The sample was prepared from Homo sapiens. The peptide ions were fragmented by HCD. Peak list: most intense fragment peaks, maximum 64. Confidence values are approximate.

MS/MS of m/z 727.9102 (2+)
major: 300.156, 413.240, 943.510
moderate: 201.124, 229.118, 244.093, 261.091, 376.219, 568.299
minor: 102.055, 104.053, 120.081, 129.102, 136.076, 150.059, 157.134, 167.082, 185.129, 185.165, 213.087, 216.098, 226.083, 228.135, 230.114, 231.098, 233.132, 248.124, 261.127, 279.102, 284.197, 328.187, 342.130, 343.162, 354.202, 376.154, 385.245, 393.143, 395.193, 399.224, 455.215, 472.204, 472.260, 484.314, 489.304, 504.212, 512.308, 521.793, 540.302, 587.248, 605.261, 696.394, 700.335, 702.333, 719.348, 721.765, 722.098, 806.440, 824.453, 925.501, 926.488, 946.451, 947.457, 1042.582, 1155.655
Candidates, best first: {"DLALVPDELLKQT": 0.99}
Elemental formula: C65H111N15O22; Theoretical neutral mass: 1453.8028 Da; Error: +2.1 ppm; Matched intensity: 66%; Taxon: Homo sapiens; Precursor neutral mass: 1453.806 Da; Residues whose order the peaks leave open: D1-L2, P6-L9, Q12-T13
Assignments:
m/z 102.055: y1-H2O
m/z 157.134: int(LA-CO)
m/z 185.129: int(LA)
m/z 201.124: a2
m/z 213.087: int(PD)
m/z 229.118: b2
m/z 230.114: y2-H2O
m/z 231.098: y2-NH3
m/z 248.124: y2
m/z 284.197: int(ALV)
m/z 300.156: b3
m/z 342.130: int(PDE)
m/z 376.219: y3
m/z 385.245: a4
m/z 413.240: b4
m/z 455.215: int(PDEL)
m/z 472.260: y8++
m/z 484.314: a5
m/z 489.304: y4
m/z 512.308: b5
m/z 521.793: y9++
m/z 568.299: int(PDELL)
m/z 696.394: int(PDELLK)
m/z 925.501: y8-H2O
m/z 926.488: y8-NH3
m/z 943.510: y8
m/z 1042.582: y9
m/z 1155.655: y10